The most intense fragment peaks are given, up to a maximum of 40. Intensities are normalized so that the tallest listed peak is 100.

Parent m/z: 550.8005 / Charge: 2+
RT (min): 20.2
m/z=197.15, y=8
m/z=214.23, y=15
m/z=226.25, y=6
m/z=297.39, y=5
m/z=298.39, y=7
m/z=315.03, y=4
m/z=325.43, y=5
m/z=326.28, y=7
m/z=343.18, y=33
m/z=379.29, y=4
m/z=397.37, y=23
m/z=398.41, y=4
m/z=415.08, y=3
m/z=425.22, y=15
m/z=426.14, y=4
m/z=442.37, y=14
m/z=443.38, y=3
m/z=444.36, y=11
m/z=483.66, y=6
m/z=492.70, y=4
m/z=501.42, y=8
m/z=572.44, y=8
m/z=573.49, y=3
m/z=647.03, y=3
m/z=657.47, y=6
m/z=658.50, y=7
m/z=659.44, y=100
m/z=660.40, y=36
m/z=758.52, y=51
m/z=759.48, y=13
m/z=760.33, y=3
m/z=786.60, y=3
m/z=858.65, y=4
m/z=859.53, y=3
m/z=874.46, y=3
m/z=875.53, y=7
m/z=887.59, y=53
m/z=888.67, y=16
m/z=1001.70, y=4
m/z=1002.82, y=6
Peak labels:
- y2, 226.25
- y3, 297.39
- y4, 444.36
- y5, 572.44
- y6, 659.44
- y7, 758.52
- y8, 887.59
- y9, 1001.70
- b2, 214.23
- b3, 343.18
- b4, 442.37
- b6, 657.47
- b8, 875.53
- b2-NH3, 197.15
- b3-NH3, 326.28
- b4-NH3, 425.22
- b7-H2O, 786.60
- b8-NH3, 858.65
- y9++ or a5, 501.42
- b4-NH3 13C, 426.14
- b4 13C, 443.38
- y5 13C, 573.49
- y6 13C, 660.40
- y7 13C, 759.48
- y8 13C, 888.67
Sequences that fit:
1) VNEVSQFAAK[+8.0142] - 0.99
Modified residues: a heavy SILAC label on K10; Error: +10.1 ppm; Matched intensity: 84%; Bonds covered: 8 of 9; Taxon: Mus musculus; Measured neutral mass: 1099.586 Da; Order not fixed by the main ion series: A9-K10

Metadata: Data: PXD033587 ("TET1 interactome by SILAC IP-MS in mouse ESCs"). Sample source (organism): Mus musculus. Sample conditions: material: embryonic stem cells; silac mix: empty vector IP (light) vs Tet1 FLAG IP (heavy). Peptides were produced with trypsin as the protease. Instrument = LTQ Orbitrap Velos; fragmentation = CID. Fragments were measured at unit resolution, so match them within 0.5 m/z.